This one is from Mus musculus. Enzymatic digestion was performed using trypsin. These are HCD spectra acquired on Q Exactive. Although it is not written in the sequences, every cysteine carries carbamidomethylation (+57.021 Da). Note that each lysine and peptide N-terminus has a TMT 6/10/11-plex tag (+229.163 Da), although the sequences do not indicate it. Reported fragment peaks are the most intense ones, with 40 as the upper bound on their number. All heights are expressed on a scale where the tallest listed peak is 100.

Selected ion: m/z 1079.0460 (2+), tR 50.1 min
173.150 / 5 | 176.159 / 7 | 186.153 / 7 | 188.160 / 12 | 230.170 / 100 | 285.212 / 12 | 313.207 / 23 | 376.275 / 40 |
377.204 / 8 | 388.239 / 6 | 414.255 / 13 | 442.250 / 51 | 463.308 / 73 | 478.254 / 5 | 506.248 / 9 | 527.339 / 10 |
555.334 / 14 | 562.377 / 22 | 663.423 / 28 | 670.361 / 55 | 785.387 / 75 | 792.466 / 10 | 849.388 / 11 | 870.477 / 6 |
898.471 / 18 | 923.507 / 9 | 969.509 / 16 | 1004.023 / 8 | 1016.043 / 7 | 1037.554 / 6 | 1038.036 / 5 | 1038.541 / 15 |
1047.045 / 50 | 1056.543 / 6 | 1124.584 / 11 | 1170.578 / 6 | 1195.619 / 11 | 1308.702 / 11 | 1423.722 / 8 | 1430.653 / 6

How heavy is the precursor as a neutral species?
Taking the proton mass 1.00728 off the m/z and then multiplying by 2 gives 2156.077 Da.

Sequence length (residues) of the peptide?
The peptide has 15 residues.

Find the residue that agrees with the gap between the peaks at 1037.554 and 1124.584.
They sit 87.030 apart, and that matches serine (S) (residue mass 87.032).

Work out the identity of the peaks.
ion	m/z
y1 +K	376.275
y2 +S	463.308
y3 +V	562.377
y4 +T	663.423
y5 +E	792.466
y6 +M	923.507
y7 +N	1037.554
y8 +S	1124.584
y9 +A	1195.619
y10 +L	1308.702
y11 +D	1423.722
b1 +M(ox)	377.204
b2 +E	506.248
b5 +IDD	849.388
b2-CH4SO	442.250
b3-CH4SO	555.334
b4-CH4SO	670.361
b5-CH4SO	785.387
b6-CH4SO	898.471
b7-CH4SO	969.509
b8-CH4SO	1056.543
b9-CH4SO	1170.578
a2	478.254
p-CH4SO(2+)	1047.045
whole tag	230.170

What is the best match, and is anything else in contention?
M(ox)EIDDLASNMETVSK
Chance of being right: 0.99
Next best: -

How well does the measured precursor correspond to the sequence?
Since the calculated m/z is 1079.0446, the error works out to +1.3 ppm.

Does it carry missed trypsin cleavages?
None were missed.

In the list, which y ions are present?
y1, y2, y3, y4, y5, y6, y7, y8, y9, y10 and y11.